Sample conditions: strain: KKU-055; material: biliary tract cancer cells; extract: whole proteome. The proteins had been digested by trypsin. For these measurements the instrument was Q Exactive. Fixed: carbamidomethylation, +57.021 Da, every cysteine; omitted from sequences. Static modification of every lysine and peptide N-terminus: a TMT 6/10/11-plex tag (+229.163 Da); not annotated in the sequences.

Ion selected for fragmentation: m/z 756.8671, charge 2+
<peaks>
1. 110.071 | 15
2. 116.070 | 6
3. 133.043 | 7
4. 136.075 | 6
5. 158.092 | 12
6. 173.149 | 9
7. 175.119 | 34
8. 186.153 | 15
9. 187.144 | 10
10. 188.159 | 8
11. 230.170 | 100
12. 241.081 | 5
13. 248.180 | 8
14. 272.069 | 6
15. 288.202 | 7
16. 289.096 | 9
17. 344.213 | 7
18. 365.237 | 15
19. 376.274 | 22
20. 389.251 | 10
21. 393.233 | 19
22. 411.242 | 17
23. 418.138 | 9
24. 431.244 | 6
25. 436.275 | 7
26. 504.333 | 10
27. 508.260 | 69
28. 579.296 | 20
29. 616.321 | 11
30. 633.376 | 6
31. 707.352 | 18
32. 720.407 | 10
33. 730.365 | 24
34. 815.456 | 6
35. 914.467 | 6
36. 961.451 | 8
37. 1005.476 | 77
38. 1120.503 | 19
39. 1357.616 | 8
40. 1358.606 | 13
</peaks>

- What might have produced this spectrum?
  YN[Deamidated]AQCQETIR - 99%

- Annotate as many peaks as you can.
  133.043: C(cam) immonium, 136.075: Y immonium, 158.092: y1-NH3, 175.119: y1, 230.170: cleaved tag, 288.202: y2, 289.096: int. QC, 365.237: a1, 389.251: y3, 393.233: b1, 418.138: int. CQE, 508.260: b2, 579.296: b3, 707.352: b4, 1005.476: y8, 1120.503: y9

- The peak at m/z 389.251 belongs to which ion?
  Ion y3 is the peak at m/z 389.251: the last 3 residues (TIR), charge 1+.

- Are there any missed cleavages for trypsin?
  None present.

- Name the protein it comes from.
  Midkine (MDK, P21741), residues 112 to 121.